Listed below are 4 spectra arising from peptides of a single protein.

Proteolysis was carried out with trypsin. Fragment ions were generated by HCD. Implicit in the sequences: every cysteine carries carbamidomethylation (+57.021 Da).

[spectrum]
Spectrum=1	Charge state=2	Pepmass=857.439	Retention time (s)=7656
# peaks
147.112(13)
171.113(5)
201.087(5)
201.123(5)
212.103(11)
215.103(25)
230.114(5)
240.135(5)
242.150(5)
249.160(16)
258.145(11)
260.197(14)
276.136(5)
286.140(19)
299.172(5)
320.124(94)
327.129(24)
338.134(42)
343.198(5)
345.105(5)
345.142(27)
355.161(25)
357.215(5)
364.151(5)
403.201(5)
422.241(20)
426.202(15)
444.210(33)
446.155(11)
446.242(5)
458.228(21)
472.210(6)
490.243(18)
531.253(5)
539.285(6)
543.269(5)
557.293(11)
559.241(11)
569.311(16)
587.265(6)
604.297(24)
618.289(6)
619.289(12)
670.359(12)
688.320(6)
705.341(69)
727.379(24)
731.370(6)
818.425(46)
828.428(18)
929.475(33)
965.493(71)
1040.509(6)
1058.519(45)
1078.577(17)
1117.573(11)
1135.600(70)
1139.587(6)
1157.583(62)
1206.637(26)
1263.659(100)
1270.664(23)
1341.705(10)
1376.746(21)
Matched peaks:
y1 +K: 147.112
y3 +FQ: 422.241
y4 +F: 569.311
y5 +T: 670.359
y6 +G: 727.379
y7 +T: 828.428
y8 +T: 929.475
y9 +E: 1058.519
y10 +V: 1157.583
y11 +I: 1270.664
y12 +A: 1341.705
b2 +VD: 215.103
b3 +A: 286.140
b5 +SA: 444.210
b6 +I: 557.293
y9-H2O: 1040.509
y10-H2O: 1139.587
b4-H2O: 355.161
b5-H2O: 426.202
b6-H2O: 539.285
a3: 258.145
int ASA-H2O: 212.103
int ASA: 230.114
int ASAI: 343.198
int DASA: 345.142
Assignment: VDASAIVETTGTFFQK [99%]

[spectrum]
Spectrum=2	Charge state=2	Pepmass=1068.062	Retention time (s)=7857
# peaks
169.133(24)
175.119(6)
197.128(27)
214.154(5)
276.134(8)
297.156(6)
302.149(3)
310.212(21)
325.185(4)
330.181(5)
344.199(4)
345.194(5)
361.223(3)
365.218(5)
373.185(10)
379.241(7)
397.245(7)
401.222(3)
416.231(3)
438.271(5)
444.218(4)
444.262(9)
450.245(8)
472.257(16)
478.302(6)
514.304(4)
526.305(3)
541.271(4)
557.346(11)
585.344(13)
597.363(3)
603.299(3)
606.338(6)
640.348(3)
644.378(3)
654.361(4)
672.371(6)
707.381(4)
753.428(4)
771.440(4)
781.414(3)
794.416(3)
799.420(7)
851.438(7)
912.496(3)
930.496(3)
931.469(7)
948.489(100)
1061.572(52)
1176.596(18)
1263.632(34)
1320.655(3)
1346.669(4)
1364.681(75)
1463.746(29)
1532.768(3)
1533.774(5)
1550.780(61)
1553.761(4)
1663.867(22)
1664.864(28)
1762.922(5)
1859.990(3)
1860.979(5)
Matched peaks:
y1 +R: 175.119
y4 +AGF: 450.245
y6 +GV: 606.338
y7 +T: 707.381
y8 +S: 794.416
y9 +G: 851.438
y10 +P: 948.489
y11 +L: 1061.572
y12 +D: 1176.596
y13 +S: 1263.632
y14 +T: 1364.681
y15 +V: 1463.746
y16 +S: 1550.780
y17 +L: 1663.867
y18 +V: 1762.922
y19 +P: 1859.990
y19++: 930.496
b3 +AGF: 276.134
b4 +P: 373.185
b5 +V: 472.257
b6 +L: 585.344
b7 +S: 672.371
b8 +V: 771.440
y10-NH3: 931.469
y14-H2O: 1346.669
y16-H2O: 1532.768
b7-H2O: 654.361
b8-H2O: 753.428
a4: 345.194
a5: 444.262
a6: 557.346
a7: 644.378
int PV-CO: 169.133
int PV: 197.128
int GFP: 302.149
int PVL: 310.212
int FPV: 344.199
int PVLS: 397.245
int PVLSVT: 597.363
y16-H2O isotope: 1533.774
y17 isotope: 1664.864
y19 isotope: 1860.979
Assignment: AGFPVLSVTSDLPGSTGVAGFR [99%]

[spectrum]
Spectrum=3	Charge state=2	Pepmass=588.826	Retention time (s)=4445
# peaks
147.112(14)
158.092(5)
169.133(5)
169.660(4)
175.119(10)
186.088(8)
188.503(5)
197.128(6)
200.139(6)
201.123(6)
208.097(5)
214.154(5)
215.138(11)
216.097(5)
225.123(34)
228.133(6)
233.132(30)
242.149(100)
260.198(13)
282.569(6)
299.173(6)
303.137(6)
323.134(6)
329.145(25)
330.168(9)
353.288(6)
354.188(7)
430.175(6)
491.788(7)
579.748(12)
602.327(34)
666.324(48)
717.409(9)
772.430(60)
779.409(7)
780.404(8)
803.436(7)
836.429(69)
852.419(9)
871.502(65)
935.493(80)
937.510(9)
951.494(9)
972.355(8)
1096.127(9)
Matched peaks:
y1 +R: 175.119
y6: 666.324
y7 +I: 779.409
y8 +G: 836.429
y9 +V: 935.493
b2 +IQ: 242.149
y1-NH3: 158.092
y6-CH4SO: 602.327
y8-CH4SO: 772.430
y9-CH4SO: 871.502
b2-NH3: 225.123
a2: 214.154
int QV-CO: 200.139
int IS: 201.123
int QV: 228.133
Assignment: IQVGISSAM(ox)VR [99%]

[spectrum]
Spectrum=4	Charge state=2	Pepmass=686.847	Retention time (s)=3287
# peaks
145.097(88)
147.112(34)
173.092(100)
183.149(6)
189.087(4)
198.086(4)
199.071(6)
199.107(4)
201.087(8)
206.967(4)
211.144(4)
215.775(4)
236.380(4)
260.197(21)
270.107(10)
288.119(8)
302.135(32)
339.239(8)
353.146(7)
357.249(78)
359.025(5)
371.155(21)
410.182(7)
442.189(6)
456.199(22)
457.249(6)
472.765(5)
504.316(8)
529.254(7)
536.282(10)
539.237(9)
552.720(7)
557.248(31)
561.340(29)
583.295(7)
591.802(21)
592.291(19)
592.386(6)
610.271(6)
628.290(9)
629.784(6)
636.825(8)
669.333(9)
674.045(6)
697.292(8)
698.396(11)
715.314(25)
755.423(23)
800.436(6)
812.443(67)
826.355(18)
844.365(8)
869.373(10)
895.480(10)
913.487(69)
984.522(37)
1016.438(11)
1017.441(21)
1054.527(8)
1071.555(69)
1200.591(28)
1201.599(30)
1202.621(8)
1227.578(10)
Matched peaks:
y1 +K: 147.112
y2 +L: 260.197
y3 +P: 357.249
y4 +F: 504.316
y5 +G: 561.340
y6 +H: 698.396
y7 +G: 755.423
y8 +G: 812.443
y9 +T: 913.487
y9++: 457.249
y10 +A: 984.522
y11 +S: 1071.555
y11++: 536.282
y12 +E: 1200.591
b2 +TA: 173.092
b3 +E: 302.135
b10: 869.373
b11 +F: 1016.438
b12++ +P: 557.248
y3-H2O: 339.239
y9-H2O: 895.480
y11-NH3: 1054.527
y12-H2O++: 591.802
y12-NH3++: 592.291
b4-H2O: 371.155
b5-H2O: 442.189
a2: 145.097
int PL-CO: 183.149
int AE: 201.087
int PL: 211.144
int AES-H2O: 270.107
int AES: 288.119
y12 isotope: 1201.599
Assignment: TAESATGGHGFPLK [99%]

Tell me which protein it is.
Transketolase (B9G79_02120, A0A1Z3N4N1, Bdellovibrio bacteriovorus).

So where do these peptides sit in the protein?
TAESATGGHGFPLK (291-304), IQVGISSAMVR (352-362), AGFPVLSVTSDLPGSTGVAGFR (366-387), VDASAIVETTGTFFQK (658-673).

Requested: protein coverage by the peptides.
63 of 677 residues; coverage 9%.